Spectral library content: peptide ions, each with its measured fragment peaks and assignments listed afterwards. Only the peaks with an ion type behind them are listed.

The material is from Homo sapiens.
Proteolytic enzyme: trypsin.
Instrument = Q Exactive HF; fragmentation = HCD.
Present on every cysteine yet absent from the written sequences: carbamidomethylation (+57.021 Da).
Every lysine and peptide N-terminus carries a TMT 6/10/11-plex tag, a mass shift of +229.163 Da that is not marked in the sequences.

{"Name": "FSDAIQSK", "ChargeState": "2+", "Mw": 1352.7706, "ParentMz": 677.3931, "mass_to_charge": [120.081, 230.170, 274.103, 349.243, 376.275, 377.238, 436.276, 463.307, 464.271, 573.355, 574.340, 579.298, 591.366, 622.340, 650.335, 668.388, 704.450, 735.424, 763.419, 775.487, 863.482, 890.514, 891.477, 977.548, 978.502], "y": [3, 100, 4, 12, 18, 12, 3, 20, 7, 2, 6, 57, 16, 3, 32, 2, 6, 7, 18, 18, 4, 4, 13, 7, 3], "ann": ["F immonium", "tag ion", "int(SDA)", "a1", "y1", "b1", "a2", "y2", "b2", "y3-H2O", "y3-NH3", "b3", "y3", "a4", "b4", "parent-H2O 2+", "y4", "a5", "b5", "y5", "a6", "y6", "b6", "y7", "b7"]}
Certainty: 0.99

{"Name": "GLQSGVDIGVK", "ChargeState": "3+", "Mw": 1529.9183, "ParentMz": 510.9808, "mass_to_charge": [145.061, 157.097, 201.123, 215.103, 229.118, 230.170, 244.129, 259.197, 272.124, 286.140, 287.192, 359.156, 359.249, 372.281, 376.276, 400.276, 475.344, 500.339, 528.335, 532.366, 587.371, 597.355, 615.366, 644.393, 645.450, 654.378, 655.359, 672.388, 743.461, 760.477, 771.456, 869.460, 886.483], "y": [3, 7, 26, 5, 7, 34, 3, 2, 4, 4, 16, 6, 2, 14, 70, 37, 27, 11, 39, 100, 8, 4, 24, 8, 13, 10, 6, 71, 12, 9, 11, 2, 60], "ann": ["int(SG)", "int(GV)", "int(DI-CO)", "int(VD)", "int(DI)", "tag ion", "int(SGV)", "a1", "int(GVD)", "int(DIG)", "b1", "int(SGVD)", "y1-NH3", "a2", "y1", "b2", "y2", "a3", "b3", "y3", "a4", "b4-H2O", "b4", "a5", "y4", "b5-H2O", "b5-NH3", "b5", "a6", "y5", "b6", "b7-NH3", "b7"]}
Certainty: 0.99

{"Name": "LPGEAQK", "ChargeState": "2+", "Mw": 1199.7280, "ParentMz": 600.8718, "mass_to_charge": [230.170, 258.108, 284.124, 315.259, 343.254, 355.161, 376.276, 429.748, 483.219, 486.323, 487.308, 497.329, 504.334, 575.372, 598.377, 626.371, 697.409, 704.414, 761.435, 825.466, 840.479, 858.488], "y": [100, 1, 4, 26, 20, 4, 17, 2, 2, 1, 2, 1, 7, 8, 1, 3, 1, 3, 8, 1, 1, 35], "ann": ["tag ion", "int(GEA)", "int(PGE)", "a1", "b1", "int(PGEA)", "y1", "y6 2+", "int(PGEAQ)", "y2-H2O", "y2-NH3", "b3", "y2", "y3", "a4", "b4", "b5", "y4", "y5", "b6", "y6-H2O", "y6"]}
Certainty: 0.99

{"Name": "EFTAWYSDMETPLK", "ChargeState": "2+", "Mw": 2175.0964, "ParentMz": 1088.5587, "mass_to_charge": [120.081, 136.076, 159.092, 183.149, 211.144, 230.170, 331.217, 359.212, 376.276, 478.287, 489.361, 506.281, 579.335, 586.413, 589.318, 607.329, 650.371, 660.356, 678.366, 687.460, 816.503, 836.453, 864.445, 947.545, 1027.513, 1149.603, 1229.568], "y": [8, 14, 12, 5, 3, 100, 24, 51, 56, 16, 7, 26, 10, 48, 11, 37, 9, 13, 44, 15, 4, 10, 20, 6, 6, 7, 11], "ann": ["F immonium", "Y immonium", "W immonium", "int(PL-CO)", "int(PL)", "tag ion", "a1", "b1", "y1", "a2", "y2", "b2", "a3", "y3", "b3-H2O", "b3", "a4", "b4-H2O", "b4", "y4", "y5", "a5", "b5", "y6", "b6", "y8", "b8"]}
Certainty: 0.99

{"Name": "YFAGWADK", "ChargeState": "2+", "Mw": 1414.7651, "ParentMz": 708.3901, "mass_to_charge": [120.081, 136.076, 159.092, 216.113, 219.113, 230.170, 244.108, 315.145, 365.238, 376.275, 393.233, 491.303, 512.307, 540.302, 544.328, 562.340, 583.344, 611.339, 668.360, 748.418, 805.440, 826.445, 854.439, 876.478, 925.477, 1023.546, 1040.503], "y": [3, 3, 5, 1, 1, 100, 1, 1, 20, 39, 34, 10, 12, 24, 1, 11, 4, 14, 18, 6, 11, 14, 6, 8, 3, 8, 9], "ann": ["F immonium", "Y immonium", "W immonium", "int(GW-CO)", "int(FA)", "tag ion", "int(GW)", "int(AGW)", "a1", "y1", "b1", "y2", "a2", "b2", "y3-H2O", "y3", "a3", "b3", "b4", "y4", "y5", "a5", "b5", "y6", "b6", "y7", "b7"]}
Certainty: 0.99